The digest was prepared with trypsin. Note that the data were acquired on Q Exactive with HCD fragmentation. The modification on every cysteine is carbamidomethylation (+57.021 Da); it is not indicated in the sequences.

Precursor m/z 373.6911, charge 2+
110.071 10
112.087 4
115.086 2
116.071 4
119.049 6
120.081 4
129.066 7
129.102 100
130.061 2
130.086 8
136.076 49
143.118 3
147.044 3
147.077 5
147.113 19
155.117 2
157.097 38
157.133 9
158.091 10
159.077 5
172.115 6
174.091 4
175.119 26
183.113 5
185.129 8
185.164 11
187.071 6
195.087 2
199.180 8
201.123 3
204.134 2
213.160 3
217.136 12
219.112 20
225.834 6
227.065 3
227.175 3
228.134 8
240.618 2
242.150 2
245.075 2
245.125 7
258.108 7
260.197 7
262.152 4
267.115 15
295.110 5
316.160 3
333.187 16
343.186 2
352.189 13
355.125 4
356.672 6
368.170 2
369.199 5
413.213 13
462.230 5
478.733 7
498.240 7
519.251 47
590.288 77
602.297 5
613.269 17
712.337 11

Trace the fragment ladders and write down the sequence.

Neutral mass 745.368 Da (precursor m/z 373.6911, 2+).

Start at 19.018 (water plus a proton) and follow the y series from the C-terminus:
y1 175.119: +156.101 = R
y2 262.152: +87.033 = S
y3 333.187: +71.035 = A
y4 462.230: +129.043 = E
y5 519.251: +57.021 = G
y6 590.288: +71.037 = A
From: last y ion; to: whole peptide (MH+); difference: 156.09 = a gap, perhaps R, or G + V

b ions in order from the N-terminus, measured from a proton (1.007):
b? 157.097: +156.090 = a gap, perhaps R, or G + V
b? 228.134: +71.037 = A

That gives <156.090>AGEASR; these steps do not settle the rest.

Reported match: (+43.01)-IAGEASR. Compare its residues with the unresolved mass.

156.090 Da is (+43.01)-I, whose residues add up to 156.090.
Its calculated mass is 745.372 Da, and the precursor gives 745.368.

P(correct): 0.90
Matched peaks:
m/z 112.087: imm. R-NH3
m/z 129.066: internal AG
m/z 129.102: a1+
m/z 157.097: b1+
m/z 158.091: y1-NH3+
m/z 159.077: internal AS
m/z 175.119: y1+
m/z 187.071: internal GE
m/z 228.134: b2+
m/z 245.125: y2-NH3+
m/z 258.108: internal AGE
m/z 262.152: y2+
m/z 316.160: y3-NH3+
m/z 333.187: y3+
m/z 462.230: y4+
m/z 519.251: y5+
m/z 590.288: y6+